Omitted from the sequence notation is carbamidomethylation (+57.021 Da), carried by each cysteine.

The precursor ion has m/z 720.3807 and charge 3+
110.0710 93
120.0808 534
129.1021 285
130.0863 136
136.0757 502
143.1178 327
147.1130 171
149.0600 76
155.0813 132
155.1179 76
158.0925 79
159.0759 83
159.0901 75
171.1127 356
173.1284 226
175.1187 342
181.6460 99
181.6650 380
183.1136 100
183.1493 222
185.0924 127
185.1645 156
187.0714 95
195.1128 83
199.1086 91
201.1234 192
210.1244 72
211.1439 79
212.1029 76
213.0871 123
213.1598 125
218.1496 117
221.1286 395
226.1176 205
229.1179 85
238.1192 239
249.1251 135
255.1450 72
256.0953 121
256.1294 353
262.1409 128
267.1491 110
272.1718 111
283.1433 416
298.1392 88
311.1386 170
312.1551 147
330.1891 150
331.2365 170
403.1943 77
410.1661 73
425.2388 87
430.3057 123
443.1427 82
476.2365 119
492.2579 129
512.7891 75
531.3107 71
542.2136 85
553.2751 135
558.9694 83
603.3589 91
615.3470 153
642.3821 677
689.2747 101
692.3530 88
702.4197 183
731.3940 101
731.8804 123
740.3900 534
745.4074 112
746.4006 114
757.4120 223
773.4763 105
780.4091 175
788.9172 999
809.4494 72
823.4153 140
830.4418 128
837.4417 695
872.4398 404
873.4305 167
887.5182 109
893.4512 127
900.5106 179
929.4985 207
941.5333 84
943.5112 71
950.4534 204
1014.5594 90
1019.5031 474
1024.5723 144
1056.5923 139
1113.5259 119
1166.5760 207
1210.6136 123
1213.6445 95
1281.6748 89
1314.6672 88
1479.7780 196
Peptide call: AVVTDPPPTAGEHNAVFLARP, 0.99
Modifications: none; Formula: C97H151N27O29; Theoretical neutral mass: 2158.1171 Da; Matched intensity: 28%; Bond coverage: 11 of 20; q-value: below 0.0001; Organism: Mycobacterium tuberculosis; Residues the ladder does not order: A1-V2, V3-D5, P8-T9, A10-E12, F17-A19, R20-P21
Matched peaks:
- 788.9172: y(15)^2
- 837.4417: y(16)^2
- 120.0808: immonium F
- 740.3900: y(14)^2
- 171.1127: b(2)
- 143.1178: a(2)
- 1479.7780: y(14)
- 702.4197: y(6)
- 780.4091: y(15)-NH3^2
- 1024.5723: y(9)
- 731.8804: y(14)-NH3^2
- 272.1718: y(2)
- 887.5182: y(8)
- 773.4763: y(7)
- 731.3940: y(14)-H2O^2
- 110.0710: immonium H
- 603.3589: y(5)
- 1281.6748: y(12)
- 512.7891: y(9)^2
- 255.1450: y(2)-NH3
Likely also present: ATTFFDDPDVLAK, 2+, precursor 720.36. Ions: y(1) 147.1130, y(2) 218.1496, y(3) 331.2365, y(4) 430.3057, y(6) 642.3821, y(7) 757.4120, y(8) 872.4398, y(9) 1019.5031, y(10) 1166.5760

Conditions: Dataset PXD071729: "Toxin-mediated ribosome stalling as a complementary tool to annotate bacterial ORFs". The sample under study is from Mycobacterium tuberculosis H37Rv. The peptides result from digestion with trypsin. The experiment used Orbitrap Eclipse as its mass spectrometer.